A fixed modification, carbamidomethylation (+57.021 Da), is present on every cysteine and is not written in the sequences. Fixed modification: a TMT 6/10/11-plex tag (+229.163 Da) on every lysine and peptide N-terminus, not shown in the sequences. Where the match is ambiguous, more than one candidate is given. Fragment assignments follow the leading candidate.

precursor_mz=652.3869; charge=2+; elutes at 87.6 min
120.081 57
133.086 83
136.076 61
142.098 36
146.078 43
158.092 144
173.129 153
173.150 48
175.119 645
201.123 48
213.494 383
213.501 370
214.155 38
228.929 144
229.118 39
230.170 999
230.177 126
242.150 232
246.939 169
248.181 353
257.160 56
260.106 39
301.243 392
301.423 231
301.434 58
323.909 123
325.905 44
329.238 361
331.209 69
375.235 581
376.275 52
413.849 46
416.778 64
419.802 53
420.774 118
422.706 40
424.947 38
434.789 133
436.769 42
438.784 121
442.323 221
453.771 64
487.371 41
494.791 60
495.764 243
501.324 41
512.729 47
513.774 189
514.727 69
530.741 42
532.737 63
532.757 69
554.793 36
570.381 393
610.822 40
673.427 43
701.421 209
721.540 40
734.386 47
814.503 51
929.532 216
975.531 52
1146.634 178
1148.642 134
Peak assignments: 175.119: y1 +R, 375.235: y3 +TV, 734.386: y6 +MLD, 975.531: y8 +LQ, 329.238: b1 +V, 442.323: b2 +L, 570.381: b3 +Q, 701.421: b4 +M, 814.503: b5 +L, 929.532: b6 +D, 158.092: y1-NH3, 257.160: y2-NH3, 301.243: a1, 673.427: a4, 230.170: tag ion
Potential peptides:
1. VLQMLDTVR: confident
PTMs: only the fixed ones
Elemental formula: C54[13C]4H103N14[15N]O16S
Calculated mass: 1302.7532 Da
Error: +4.6 ppm
Bonds covered: 7 of 8
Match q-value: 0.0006
Measured neutral mass: 1302.759 Da

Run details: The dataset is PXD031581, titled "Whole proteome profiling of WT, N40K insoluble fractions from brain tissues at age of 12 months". Source organism: Mus musculus. Conditions of this sample: run type: fraction series; material: hippocampus; time: 12 months of age; extract: RIPA-insoluble fraction (8 M urea, 2% SDS); tmt mix: wild type and N40K transgenic; fraction: 28. Digestion of the proteins employed trypsin. Instrument = Q Exactive HF; fragmentation = HCD.